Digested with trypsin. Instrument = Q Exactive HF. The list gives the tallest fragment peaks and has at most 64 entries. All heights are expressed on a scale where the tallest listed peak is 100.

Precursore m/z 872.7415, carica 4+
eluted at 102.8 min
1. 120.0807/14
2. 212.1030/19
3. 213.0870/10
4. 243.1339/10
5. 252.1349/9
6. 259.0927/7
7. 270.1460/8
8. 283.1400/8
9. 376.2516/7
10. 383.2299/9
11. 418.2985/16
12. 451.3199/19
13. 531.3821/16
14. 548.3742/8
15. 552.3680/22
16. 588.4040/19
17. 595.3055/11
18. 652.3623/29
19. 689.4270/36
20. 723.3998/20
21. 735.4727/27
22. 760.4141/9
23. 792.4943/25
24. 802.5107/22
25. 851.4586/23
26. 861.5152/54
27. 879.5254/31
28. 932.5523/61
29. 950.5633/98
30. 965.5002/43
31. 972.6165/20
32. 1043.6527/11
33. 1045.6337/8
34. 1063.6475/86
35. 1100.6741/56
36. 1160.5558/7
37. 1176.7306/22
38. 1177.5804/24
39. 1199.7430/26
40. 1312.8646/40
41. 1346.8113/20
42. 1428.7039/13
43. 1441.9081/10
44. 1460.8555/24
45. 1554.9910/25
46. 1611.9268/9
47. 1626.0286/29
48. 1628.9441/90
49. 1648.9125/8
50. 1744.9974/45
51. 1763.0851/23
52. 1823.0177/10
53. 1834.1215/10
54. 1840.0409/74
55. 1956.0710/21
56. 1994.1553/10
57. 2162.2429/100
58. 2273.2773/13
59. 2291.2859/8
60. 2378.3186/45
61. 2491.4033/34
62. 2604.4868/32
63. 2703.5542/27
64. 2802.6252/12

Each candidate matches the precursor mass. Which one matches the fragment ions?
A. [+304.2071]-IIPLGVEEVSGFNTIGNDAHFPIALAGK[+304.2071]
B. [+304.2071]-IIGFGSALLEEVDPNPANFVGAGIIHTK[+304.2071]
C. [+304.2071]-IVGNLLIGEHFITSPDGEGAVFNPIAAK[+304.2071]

B, namely [+304.2071]-IIGFGSALLEEVDPNPANFVGAGIIHTK[+304.2071]. Matching b and y ions: 3 for A, 23 for B and 2 for C.

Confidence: 99%
Marked peaks: {"y1": 451.3199, "y2": 552.3680, "y3": 689.4270, "y4": 802.5107, "y6": 972.6165, "y7": 1043.6527, "y8": 1100.6741, "y9": 1199.7430, "y10": 1346.8113, "y11": 1460.8555, "y13": 1628.9441, "y15": 1840.0409, "y16+++": 652.3623, "b1": 418.2985, "b2": 531.3821, "b3": 588.4040, "b4": 735.4727, "b5": 792.4943, "b6": 879.5254, "b7": 950.5633, "b8": 1063.6475, "b9": 1176.7306, "b13": 1648.9125, "y13-NH3": 1611.9268, "y15-NH3": 1823.0177, "b6-H2O": 861.5152, "b7-H2O": 932.5523, "b8-H2O": 1045.6337, "internal-PN": 212.1030, "internal-DP": 213.0870, "internal-LE": 243.1339, "internal-EE": 259.0927, "internal-NPA": 283.1400, "Imm-F": 120.0807}